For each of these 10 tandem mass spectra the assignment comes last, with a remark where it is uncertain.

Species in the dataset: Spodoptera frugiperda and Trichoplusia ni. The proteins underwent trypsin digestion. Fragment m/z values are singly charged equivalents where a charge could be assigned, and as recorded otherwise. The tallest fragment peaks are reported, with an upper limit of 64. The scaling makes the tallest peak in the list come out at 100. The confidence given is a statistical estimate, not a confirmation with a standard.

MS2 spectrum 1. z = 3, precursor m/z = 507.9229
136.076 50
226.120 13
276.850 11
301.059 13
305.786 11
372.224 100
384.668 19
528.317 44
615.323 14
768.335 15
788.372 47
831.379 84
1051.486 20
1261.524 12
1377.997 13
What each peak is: 136.076 imm Y, 226.120 PQ internal, 372.224 y(3), 528.317 y(5), 831.379 b(7), 1051.486 b(9)
Peptide: LTRDETN(deam)YGVPQK
ID confidence: 0.40

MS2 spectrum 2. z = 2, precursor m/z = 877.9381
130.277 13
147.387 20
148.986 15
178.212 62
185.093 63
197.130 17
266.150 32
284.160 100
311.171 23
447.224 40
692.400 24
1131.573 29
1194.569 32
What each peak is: 185.093 b(2), 197.130 PV internal, 266.150 b(3)-H2O, 284.160 b(3), 447.224 b(4), 692.400 y(6), 1194.569 y(11)
Peptide: SPVYIDNTGDIM(ox)ITAK with an M+1 precursor
ID confidence: 0.90
Mods: oxidation on M12
Formula: C76H124N18O27S
Calculated monoisotopic mass: 1752.8604 Da
From protein: Aldehyde dehydrogenase, dimeric NADP-preferring isoform X1 (LOC113503383, A0A7E5WL91)
Protein positions: 276-291

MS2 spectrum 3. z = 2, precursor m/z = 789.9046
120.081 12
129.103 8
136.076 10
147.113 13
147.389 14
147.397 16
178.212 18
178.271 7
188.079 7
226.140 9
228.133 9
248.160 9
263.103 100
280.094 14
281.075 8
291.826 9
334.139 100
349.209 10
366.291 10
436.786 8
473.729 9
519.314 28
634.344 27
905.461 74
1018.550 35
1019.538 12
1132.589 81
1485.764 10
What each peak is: 120.081 imm F, 129.103 y(1)-H2O, 147.113 y(1), 228.133 LN internal, 248.160 y(2), 263.103 b(2), 334.139 b(3), 349.209 y(3), 519.314 y(5), 634.344 y(6), 905.461 y(9), 1018.550 y(10), 1132.589 y(11)
Peptide: FDALNLN(deam)GVDGLTTK
ID confidence: 0.95
Mods: deamidation on N7
Formula: C69H111N17O25
Calculated monoisotopic mass: 1577.7937 Da
Mass error: +0.6 ppm
From protein: Nuclear cap-binding protein subunit 3 (LOC113506120, A0A7E5WVB3)
Protein positions: 98-112

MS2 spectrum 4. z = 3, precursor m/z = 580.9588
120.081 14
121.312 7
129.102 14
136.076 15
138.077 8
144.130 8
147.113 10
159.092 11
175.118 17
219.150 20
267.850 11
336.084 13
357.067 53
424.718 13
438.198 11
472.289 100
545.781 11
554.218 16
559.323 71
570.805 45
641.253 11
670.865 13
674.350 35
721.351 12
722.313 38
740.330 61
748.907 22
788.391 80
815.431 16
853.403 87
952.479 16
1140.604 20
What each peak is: 175.118 y(1), 472.289 y(4), 554.218 b(5), 559.323 y(5), 641.253 b(6), 674.350 y(6), 722.313 b(7)-H2O, 740.330 b(7), 788.391 y(7), 853.403 b(8), 952.479 b(9)
Peptide: DSDVHSVLVNDSPISR with an M+1 precursor
ID confidence: 0.99
Mods: none
Formula: C72H118N22O28
Calculated monoisotopic mass: 1738.8486 Da
From protein: GDP-D-glucose phosphorylase 1 (LOC113500143, A0A7E5W818)
Protein positions: 97-112

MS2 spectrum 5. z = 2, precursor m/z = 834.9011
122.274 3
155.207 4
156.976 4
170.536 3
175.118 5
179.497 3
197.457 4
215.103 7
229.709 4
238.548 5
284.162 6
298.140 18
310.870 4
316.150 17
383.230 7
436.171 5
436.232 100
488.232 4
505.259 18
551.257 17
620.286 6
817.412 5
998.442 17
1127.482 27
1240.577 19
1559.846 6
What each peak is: 215.103 b(2), 298.140 b(3)-H2O, 316.150 b(3), 488.232 y(4)-NH3, 505.259 y(4), 620.286 y(5), 998.442 y(8), 1127.482 y(9), 1240.577 y(10)
Peptide: VDTILEYSQN(deam)QETK
ID confidence: 0.98
Mods: deamidation on N10
Formula: C71H113N17O29
Calculated monoisotopic mass: 1667.7890 Da
Mass error: -0.8 ppm

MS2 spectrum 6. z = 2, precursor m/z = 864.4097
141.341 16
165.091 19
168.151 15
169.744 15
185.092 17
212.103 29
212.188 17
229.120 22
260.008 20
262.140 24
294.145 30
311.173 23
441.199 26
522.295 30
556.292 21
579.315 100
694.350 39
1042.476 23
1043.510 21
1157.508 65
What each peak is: 212.103 b(2)-H2O, 229.120 VE internal, 262.140 y(2), 311.173 b(3)-H2O, 441.199 b(4)-NH3, 522.295 y(4), 579.315 y(5), 694.350 y(6), 1042.476 y(9), 1157.508 y(10)
Peptide: QTVELDSNFN(deam)GFLDK
ID confidence: 0.90
Mods: deamidation on N10
Formula: C76H114N18O28
Calculated monoisotopic mass: 1726.8050 Da
Mass error: -0.1 ppm
From protein: PTB domain-containing adapter protein ced-6 isoform X1 (LOC113504275, A0A7E5WNI0)
Protein positions: 531-545

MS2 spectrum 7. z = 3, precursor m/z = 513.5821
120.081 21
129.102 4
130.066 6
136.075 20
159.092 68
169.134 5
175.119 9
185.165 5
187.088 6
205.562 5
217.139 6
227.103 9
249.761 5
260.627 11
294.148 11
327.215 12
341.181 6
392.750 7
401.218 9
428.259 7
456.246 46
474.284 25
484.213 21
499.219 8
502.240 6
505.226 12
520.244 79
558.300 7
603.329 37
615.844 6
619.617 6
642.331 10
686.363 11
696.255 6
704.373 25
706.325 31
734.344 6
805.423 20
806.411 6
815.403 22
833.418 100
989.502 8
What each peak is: 120.081 b(2)-NH3++, 129.102 y(1)-H2O, 159.092 imm W, 227.103 PE internal, 260.627 y(4)++, 294.148 y(2), 327.215 b(3), 456.246 y(4)-CH4SO, 474.284 b(4), 502.240 y(4)-H2O, 520.244 y(4), 603.329 b(5), 642.331 y(5)-CH4SO, 686.363 b(6)-H2O, 704.373 b(6), 706.325 y(5), 805.423 a(7), 815.403 b(7)-H2O, 833.418 b(7)
Peptide: RVAFETEWPEM(ox)K
ID confidence: 0.99
Mods: oxidation on M11
Formula: C69H103N17O21S
Calculated monoisotopic mass: 1537.7235 Da
Mass error: +0.6 ppm
From protein: glutathione transferase (LOC113497263, A0A7E5VWQ0)
Protein positions: 33-44

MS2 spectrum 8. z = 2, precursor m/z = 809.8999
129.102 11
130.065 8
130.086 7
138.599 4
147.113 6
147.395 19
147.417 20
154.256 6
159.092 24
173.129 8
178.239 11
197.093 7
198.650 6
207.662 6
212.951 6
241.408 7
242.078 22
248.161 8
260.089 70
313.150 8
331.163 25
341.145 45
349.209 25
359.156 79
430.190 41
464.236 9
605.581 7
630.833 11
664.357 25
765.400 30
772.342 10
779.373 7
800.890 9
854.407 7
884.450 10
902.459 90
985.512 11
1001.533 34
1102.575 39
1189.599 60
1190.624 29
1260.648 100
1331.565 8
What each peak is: 129.102 y(1)-H2O, 130.086 y(1)-NH3, 147.113 y(1), 242.078 b(2)-H2O, 248.161 y(2), 260.089 b(2), 331.163 a(3), 341.145 b(3)-H2O, 349.209 y(3), 359.156 b(3), 430.190 b(4), 464.236 y(4), 630.833 y(12)++, 664.357 y(6), 765.400 y(7), 800.890 precursor-H2O++, 854.407 b(8), 884.450 y(8)-H2O, 902.459 y(8), 1001.533 y(9), 1102.575 y(10), 1189.599 y(11), 1260.648 y(12)
Peptide: (carb)-DTVASTVHTTVDTTK
ID confidence: 0.90
Mods: carbamylation on the N-terminus
Formula: C66H111N19O28
Calculated monoisotopic mass: 1617.7846 Da
Mass error: +0.4 ppm
From protein: Perilipin-4-like isoform X1 (LOC113502218, A0A7E5WFK9)

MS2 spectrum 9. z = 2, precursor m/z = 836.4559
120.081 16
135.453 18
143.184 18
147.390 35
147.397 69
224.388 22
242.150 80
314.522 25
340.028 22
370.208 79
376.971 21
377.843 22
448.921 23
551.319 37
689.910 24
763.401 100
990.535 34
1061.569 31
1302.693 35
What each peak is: 120.081 imm F, 242.150 b(2), 370.208 b(3), 551.319 y(5), 763.401 y(7), 990.535 y(10), 1061.569 y(11), 1302.693 y(13)
Peptide: LQQIQAGGLPN(deam)GLSFK
ID confidence: 0.90
Mods: deamidation on N11
Formula: C75H122N20O23
Calculated monoisotopic mass: 1670.8992 Da
Mass error: -1.1 ppm
From protein: Uncharacterized protein LOC113501910 isoform X1 (LOC113501910, A0A7E5WED3)
Protein positions: 496-511

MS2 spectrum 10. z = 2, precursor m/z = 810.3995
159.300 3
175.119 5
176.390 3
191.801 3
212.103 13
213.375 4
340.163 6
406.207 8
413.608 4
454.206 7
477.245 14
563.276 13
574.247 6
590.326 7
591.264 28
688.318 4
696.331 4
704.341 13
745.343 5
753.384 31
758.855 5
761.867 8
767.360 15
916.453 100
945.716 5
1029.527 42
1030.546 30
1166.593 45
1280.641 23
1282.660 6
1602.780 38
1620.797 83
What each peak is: 175.119 y(1), 212.103 b(2), 340.163 b(3), 406.207 y(4), 454.206 b(4), 477.245 y(5), 563.276 b(9)-H2O++, 574.247 b(5)-NH3, 590.326 y(6), 591.264 b(5), 696.331 y(12)-NH3++, 704.341 b(6), 753.384 y(7), 761.867 y(13)++, 916.453 y(8), 1029.527 y(9), 1166.593 y(10), 1280.641 y(11)
Peptide: PNQNHIYYIAGSSR
ID confidence: 0.99
Mods: none
Formula: C71H106N22O22
Calculated monoisotopic mass: 1618.7852 Da
Mass error: -0.5 ppm